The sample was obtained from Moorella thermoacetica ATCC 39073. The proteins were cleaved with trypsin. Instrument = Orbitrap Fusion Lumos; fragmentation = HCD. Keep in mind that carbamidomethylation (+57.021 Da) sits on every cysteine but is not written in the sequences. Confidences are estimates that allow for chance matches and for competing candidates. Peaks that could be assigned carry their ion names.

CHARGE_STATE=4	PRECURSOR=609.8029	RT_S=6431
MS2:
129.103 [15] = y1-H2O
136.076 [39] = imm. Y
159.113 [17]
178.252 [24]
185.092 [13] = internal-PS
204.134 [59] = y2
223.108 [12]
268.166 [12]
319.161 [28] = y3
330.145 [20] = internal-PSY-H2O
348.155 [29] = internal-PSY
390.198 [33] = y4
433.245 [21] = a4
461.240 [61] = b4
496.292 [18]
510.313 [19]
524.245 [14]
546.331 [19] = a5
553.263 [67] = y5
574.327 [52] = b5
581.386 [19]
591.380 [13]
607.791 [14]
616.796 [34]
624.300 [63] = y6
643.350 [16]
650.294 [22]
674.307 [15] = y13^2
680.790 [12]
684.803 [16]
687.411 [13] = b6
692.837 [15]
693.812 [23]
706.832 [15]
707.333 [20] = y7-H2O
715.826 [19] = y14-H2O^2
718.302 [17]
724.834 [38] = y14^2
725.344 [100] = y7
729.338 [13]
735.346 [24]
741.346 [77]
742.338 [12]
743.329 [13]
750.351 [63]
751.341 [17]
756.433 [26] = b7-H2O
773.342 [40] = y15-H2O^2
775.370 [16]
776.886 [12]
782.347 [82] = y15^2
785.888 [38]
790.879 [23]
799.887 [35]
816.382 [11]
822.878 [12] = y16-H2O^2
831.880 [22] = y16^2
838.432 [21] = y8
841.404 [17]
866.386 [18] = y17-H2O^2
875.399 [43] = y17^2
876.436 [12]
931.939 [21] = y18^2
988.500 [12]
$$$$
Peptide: IPSYLLSVDTDGLSVLTAYADGK + a calcium ion in place of two protons (+37.947 Da) (site open) 90%
Neutral mass: 2435.182 Da